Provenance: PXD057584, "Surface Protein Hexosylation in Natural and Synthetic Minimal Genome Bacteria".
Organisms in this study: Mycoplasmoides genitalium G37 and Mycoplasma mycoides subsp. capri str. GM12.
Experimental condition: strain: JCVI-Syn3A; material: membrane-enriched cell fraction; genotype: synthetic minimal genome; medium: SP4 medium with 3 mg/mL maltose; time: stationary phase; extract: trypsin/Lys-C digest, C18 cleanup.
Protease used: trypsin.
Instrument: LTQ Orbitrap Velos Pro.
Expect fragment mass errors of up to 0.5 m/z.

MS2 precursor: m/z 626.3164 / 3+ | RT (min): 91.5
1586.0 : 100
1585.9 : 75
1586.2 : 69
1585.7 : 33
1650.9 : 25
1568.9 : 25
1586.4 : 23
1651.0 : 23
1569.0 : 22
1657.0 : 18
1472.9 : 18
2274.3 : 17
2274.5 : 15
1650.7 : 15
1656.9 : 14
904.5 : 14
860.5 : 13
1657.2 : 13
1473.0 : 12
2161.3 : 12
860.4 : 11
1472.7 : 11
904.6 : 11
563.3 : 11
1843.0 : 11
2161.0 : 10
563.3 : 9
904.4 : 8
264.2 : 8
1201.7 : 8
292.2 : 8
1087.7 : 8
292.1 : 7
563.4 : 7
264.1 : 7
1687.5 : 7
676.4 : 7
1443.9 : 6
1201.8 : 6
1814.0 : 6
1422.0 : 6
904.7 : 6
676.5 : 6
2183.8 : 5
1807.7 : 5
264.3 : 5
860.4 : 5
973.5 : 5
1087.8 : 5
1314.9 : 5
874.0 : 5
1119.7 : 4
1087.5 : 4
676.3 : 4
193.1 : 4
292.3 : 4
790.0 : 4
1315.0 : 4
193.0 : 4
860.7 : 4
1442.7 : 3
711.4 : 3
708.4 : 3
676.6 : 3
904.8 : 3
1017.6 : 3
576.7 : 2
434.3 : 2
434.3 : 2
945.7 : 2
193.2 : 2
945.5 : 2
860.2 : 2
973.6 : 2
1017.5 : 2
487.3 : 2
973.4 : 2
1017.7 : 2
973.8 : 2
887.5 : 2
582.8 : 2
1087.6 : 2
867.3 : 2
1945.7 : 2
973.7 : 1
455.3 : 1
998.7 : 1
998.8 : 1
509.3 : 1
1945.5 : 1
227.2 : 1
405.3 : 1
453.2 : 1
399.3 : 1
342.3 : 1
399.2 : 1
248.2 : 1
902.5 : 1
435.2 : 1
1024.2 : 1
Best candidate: [Carbamidomethyl]-YAIGHFNINNLEWTK (confidence 0.90)
Modifications: carbamidomethylation on the N-terminus
Formula: C87H125N23O24
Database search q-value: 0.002
Neutral mass: 1875.927 Da
Peak annotations: {"a1": 193.1, "a2": 264.2, "b2": 292.2, "y3": 434.3, "y4": 563.3, "y5": 676.4, "y11 2+": 708.4, "b7": 860.5, "y7": 904.5, "b8": 973.5, "y8": 1017.6, "b9": 1087.7, "b10": 1201.7, "b11": 1314.9, "b12": 1443.9, "y12": 1472.9, "y13-NH3": 1568.9, "y13": 1586.0, "y14": 1657.0}